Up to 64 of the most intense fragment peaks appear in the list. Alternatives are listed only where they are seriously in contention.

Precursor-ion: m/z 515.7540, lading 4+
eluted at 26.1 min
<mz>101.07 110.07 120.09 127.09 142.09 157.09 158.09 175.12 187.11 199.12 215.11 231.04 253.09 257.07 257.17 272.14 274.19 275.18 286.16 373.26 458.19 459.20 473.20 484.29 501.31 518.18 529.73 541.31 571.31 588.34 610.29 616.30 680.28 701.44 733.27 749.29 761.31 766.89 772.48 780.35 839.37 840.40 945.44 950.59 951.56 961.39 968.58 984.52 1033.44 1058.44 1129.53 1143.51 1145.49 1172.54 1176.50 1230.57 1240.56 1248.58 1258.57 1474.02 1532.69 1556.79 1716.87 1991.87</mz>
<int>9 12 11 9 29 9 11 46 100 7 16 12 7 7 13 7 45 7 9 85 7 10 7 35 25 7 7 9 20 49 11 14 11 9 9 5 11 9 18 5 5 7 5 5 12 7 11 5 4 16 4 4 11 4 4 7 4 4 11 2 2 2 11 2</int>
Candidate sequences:
* DVSPEC(+305.07)RPVALSQVVR, 85%
Mods: glutathionylation on C6 | Formula: C84H142N26O30S2 | Matched intensity: 61% | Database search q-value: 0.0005 | Neutral mass: 2058.987 Da
Marked peaks: 175.12 y1, 274.19 y2, 373.26 y3, 501.31 y4, 588.34 y5, 701.44 y6, 772.48 y7, 968.58 y9, 766.89 y11^2, 215.11 b2, 680.28 b10^2, 780.35 b12^2, 158.09 y1-17, 257.17 y2-17, 484.29 y4-17, 571.31 y5-17, 950.59 y9-18, 951.56 y9-17, 187.11 a2, 761.31 int(C(+305.07)RPV)

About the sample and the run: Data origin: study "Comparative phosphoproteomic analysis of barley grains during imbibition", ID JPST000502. Experimental condition: organism: Hordeum vulgare; strain: Golden Promise; material: embryo; extract: phosphopeptide enrichment (HAMMOC, titania). Protein digestion was performed with trypsin. Data acquired on TripleTOF 5600.